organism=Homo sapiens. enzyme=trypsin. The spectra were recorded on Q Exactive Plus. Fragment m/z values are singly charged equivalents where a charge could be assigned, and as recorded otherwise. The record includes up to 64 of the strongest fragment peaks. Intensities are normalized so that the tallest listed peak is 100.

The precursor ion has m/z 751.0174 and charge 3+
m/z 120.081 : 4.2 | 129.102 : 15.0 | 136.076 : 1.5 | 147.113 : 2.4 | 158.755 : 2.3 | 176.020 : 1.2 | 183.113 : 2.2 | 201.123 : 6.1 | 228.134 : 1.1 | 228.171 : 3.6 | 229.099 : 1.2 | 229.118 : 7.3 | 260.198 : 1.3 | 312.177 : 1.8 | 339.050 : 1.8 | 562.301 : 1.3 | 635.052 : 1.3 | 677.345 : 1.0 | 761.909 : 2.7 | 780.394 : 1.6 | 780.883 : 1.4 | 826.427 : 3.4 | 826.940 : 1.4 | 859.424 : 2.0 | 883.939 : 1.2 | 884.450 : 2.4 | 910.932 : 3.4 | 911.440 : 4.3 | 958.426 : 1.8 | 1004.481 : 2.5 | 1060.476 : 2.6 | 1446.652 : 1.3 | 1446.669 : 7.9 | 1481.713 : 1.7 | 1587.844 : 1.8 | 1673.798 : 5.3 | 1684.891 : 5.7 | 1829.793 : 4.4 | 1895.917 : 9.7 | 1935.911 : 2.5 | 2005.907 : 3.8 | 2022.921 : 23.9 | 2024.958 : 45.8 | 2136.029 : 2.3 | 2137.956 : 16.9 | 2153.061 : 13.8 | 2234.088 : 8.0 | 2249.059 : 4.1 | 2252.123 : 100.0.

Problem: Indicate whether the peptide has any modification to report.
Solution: No modifications to list.

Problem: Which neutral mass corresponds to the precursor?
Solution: From (m/z − 1.00728) × 3 we get 2250.030 Da.

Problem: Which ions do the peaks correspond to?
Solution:
147.11,y1 +K
260.20,y2 +L
677.35,y6
1446.67,y13
1673.80,y15 +NI
910.93,y16++ +F
1935.91,y17 +D
2022.92,y18 +S
2137.96,y19 +D
229.12,b2 +LD
129.10,y1-H2O
2005.91,y18-NH3
1060.48,y19-H2O++
201.12,a2
120.08,imm F
911.44,y16++ M+1

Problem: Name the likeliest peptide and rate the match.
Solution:
1. LDSDFNISSHSELENSSELK [confident]

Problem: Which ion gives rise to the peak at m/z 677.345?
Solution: m/z 677.345 represents y6, namely the last 6 residues (NSSELK), charge 1+.

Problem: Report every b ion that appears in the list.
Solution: b2.

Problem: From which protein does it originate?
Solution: Protein ITPRID2 (ITPRID2, P28290), residues 417 to 436.